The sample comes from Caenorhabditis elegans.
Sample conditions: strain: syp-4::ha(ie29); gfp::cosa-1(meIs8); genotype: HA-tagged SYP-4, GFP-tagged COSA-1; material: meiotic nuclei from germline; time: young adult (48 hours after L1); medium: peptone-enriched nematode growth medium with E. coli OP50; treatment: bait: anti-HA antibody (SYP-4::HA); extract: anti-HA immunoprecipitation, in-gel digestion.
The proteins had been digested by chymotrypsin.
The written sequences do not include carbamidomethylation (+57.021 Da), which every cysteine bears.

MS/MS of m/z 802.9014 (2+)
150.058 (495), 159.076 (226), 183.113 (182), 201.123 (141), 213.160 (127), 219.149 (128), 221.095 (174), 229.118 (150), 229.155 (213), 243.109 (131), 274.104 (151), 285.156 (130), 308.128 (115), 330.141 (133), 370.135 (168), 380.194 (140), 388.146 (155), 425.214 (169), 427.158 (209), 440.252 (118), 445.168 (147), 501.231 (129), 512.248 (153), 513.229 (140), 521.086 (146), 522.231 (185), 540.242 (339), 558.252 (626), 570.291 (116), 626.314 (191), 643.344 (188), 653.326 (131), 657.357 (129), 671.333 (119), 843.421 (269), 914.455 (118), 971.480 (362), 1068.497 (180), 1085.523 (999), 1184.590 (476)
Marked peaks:
ion	m/z
y1 +M	150.058
y2 +A	221.095
y3 +S	308.128
b6	657.357
b8 +AD	843.421
b9 +A	914.455
b10 +G	971.480
b11 +N	1085.523
b12 +V	1184.590
b11-17	1068.497
internal-AGN	243.109
internal-SDA	274.104
internal-NSDA	388.146
What it could be:
1. VKLNSDADAGNVISAM - very high
Chemical formula: C66H113N19O25S
Calculated monoisotopic mass: 1603.7876 Da
Precursor mass error: +0.4 ppm
Intensity explained: 44%
Observed mass: 1603.788 Da
Order taken from the database: V1-D6, A7-D8